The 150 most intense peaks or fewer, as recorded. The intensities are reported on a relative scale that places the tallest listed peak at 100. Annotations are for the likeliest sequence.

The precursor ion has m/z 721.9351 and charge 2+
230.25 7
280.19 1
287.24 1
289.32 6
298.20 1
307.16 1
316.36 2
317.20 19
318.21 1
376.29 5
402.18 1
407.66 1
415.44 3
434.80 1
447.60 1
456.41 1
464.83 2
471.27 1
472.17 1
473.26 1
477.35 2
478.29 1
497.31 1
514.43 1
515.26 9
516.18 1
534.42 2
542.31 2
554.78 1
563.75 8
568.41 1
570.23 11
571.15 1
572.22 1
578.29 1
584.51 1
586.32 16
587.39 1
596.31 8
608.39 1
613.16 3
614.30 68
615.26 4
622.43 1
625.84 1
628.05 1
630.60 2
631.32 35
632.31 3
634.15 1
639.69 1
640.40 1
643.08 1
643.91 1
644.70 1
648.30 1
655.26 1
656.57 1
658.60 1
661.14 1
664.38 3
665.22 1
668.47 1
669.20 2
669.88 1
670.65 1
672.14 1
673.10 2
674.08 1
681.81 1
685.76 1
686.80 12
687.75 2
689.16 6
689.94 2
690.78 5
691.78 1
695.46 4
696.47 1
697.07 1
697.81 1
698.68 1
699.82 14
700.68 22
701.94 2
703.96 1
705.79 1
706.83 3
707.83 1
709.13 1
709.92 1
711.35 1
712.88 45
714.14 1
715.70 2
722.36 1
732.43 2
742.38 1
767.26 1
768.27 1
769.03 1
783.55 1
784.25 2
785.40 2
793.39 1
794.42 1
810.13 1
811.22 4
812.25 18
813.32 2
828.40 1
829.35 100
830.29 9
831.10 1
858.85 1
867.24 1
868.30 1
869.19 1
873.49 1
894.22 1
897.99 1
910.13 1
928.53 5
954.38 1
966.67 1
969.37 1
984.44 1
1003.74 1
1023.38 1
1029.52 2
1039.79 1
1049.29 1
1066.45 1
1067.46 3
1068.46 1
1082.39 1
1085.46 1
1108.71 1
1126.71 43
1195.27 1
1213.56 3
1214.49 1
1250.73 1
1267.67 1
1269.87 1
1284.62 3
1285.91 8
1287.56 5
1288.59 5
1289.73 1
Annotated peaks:
ion	m/z
y1 +K(+229.16)	376.29
y3 +GT	534.42
y4 +P	631.32
y6 +PT	829.35
y6²⁺	415.44
y7 +V	928.53
y9 +PT	1126.71
y9²⁺	563.75
b1 +(+229.16)-S	317.20
b3 +PT	515.26
b4 +V	614.30
b9	1067.46
b4-H2O	596.31
a4	586.32
precursor-H2O²⁺	712.88
b3+i	516.18
b4+i	615.26
y4+i	632.31
y6+i	830.29
b9+i	1068.46
Ranked matches:
* (+229.16)-SPTVPTPGTK(+229.16), near certain, 99%
Mods: a TMT 6/10/11-plex tag on the N-terminus and a TMT 6/10/11-plex tag on K10
Calculated monoisotopic mass: 1441.8546 Da
Mass error: +0.7 ppm
Protein match: Calmodulin-regulated spectrin-associated protein 1 (Camsap1, A2AHC3)
Location: 1041-1050
Taxon: Mus musculus
Measured neutral mass: 1441.856 Da
Order taken from the database: P2-T3, P5-T6, G8-T9

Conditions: In terms of species, the sample is from Mus musculus. Cleaved with trypsin. Spectra were acquired by CID fragmentation. The fragment scans are low resolution (about ±0.5 m/z).